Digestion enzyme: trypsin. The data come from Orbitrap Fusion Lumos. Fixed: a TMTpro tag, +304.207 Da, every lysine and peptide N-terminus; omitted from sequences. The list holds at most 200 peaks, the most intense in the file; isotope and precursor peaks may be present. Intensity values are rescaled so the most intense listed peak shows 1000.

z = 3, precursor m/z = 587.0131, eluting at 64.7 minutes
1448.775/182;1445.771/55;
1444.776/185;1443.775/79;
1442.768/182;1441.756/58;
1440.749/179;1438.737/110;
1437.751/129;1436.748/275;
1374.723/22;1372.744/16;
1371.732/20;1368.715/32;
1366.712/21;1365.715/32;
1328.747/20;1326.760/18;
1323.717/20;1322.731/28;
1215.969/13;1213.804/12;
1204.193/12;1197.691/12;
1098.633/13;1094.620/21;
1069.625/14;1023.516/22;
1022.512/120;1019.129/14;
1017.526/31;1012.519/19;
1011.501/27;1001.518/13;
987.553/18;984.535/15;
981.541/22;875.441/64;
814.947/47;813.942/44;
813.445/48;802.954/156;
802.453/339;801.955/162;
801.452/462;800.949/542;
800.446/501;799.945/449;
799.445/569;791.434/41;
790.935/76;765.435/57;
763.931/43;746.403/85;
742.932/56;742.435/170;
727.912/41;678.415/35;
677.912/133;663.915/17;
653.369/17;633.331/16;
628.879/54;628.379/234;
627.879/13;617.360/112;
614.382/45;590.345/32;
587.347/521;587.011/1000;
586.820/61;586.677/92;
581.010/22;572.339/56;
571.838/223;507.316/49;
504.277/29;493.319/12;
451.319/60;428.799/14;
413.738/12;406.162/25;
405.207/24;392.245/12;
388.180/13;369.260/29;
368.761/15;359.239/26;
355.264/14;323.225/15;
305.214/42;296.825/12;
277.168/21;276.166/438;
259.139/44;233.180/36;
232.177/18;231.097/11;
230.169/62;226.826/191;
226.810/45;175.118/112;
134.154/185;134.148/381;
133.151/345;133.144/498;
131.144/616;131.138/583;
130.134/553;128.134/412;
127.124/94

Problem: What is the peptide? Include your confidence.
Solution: KFEELVQ(+0.98)TR (0.99)

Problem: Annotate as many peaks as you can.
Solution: 587.011 precursor^3+ | 131.144 tag reporter | 131.138 tag reporter | 130.134 tag reporter | 587.347 precursor^3+ isotope | 133.144 tag reporter | 276.166 y2 | 128.134 tag reporter | 134.148 tag reporter | 133.151 tag reporter | 628.379 b5^2+ | 571.838 b4^2+ | 134.154 tag reporter | 742.435 b7^2+ | 677.912 b6^2+ | 1022.512 y8 | 617.360 y5 | 175.118 y1 | 127.124 tag reporter | 746.403 y6 | 875.441 y7 | 572.339 b4^2+ isotope | 742.932 b7^2+ isotope | 628.879 b5^2+ isotope | 507.316 b3^2+ | 259.139 y2-NH3 | 305.214 cleaved tag | 678.415 b6^2+ isotope | 504.277 y4 | 369.260 b1^2+ | 406.162 internal FEE | 405.207 y3 | 1023.516 y8 isotope | 581.010 precursor-H2O^3+ | 277.168 y2 isotope | 388.180 y3-NH3